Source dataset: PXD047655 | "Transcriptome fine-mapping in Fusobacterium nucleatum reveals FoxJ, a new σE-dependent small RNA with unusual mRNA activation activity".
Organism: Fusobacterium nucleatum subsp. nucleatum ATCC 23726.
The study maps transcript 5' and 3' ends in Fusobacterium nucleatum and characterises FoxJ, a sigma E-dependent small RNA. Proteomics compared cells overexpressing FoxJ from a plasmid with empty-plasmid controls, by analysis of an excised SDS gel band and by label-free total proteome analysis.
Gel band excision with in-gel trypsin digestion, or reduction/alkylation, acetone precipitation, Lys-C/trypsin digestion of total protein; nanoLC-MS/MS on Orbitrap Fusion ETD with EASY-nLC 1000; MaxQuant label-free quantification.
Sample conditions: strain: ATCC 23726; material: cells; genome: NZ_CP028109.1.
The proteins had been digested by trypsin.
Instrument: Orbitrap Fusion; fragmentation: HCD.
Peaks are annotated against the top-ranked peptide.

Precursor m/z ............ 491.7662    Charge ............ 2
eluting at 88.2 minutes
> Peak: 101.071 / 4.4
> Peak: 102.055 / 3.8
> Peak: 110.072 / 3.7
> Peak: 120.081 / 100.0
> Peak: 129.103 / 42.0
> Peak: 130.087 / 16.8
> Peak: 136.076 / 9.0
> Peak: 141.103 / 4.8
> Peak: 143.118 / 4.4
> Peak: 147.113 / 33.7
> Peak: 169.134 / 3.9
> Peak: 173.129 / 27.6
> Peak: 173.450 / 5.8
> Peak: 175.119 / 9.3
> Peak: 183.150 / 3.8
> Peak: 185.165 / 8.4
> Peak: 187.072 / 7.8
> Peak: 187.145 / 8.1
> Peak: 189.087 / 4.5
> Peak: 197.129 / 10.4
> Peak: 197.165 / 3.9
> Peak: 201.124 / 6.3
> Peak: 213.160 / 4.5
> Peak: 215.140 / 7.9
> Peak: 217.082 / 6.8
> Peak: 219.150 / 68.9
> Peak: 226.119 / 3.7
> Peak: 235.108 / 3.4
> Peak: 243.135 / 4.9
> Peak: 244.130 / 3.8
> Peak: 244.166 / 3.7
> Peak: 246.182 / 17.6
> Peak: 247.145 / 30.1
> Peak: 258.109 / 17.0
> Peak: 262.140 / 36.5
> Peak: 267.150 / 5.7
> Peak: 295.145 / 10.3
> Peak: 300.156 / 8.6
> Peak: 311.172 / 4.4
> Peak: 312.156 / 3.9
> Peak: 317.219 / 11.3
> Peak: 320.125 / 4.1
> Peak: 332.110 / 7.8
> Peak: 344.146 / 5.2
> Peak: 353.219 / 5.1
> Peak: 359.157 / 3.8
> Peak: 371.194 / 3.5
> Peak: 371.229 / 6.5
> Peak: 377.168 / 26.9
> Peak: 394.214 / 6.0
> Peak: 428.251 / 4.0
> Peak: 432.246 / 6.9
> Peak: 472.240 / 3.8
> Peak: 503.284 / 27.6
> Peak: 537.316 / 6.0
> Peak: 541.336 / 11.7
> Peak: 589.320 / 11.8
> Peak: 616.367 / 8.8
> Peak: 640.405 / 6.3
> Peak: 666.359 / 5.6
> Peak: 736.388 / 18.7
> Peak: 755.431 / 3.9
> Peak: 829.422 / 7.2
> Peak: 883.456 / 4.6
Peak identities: 147.113 = y1 +K, 262.140 = y2 +D, 377.168 = y3 +D, 589.320 = y5 +VI, 736.388 = y6 +F, 883.456 = y7 +F, 247.145 = b2 +VF, 394.214 = b3 +F, 129.103 = y1-H2O, 130.087 = y1-NH3, 244.130 = y2-H2O, 359.157 = y3-H2O, 472.240 = y4-H2O, 219.150 = a2, 185.165 = int. VI-CO, 213.160 = int. VI, 267.150 = int. FF-CO, 295.145 = int. FF, 344.146 = int. IDD, 120.081 = immonium F
Candidate peptides:
* VFFVIDDK (very strong, 99%)
Modifications: none
Molecular formula: C48H71N9O13
Theoretical neutral mass: 981.5171 Da
Precursor error: +0.7 ppm
Share of listed intensity explained: 57%
Backbone bonds with an ion: 6 of 7
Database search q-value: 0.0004
Protein's organism: Fusobacterium nucleatum
Neutral mass: 981.518 Da
Order taken from the database: V4-I5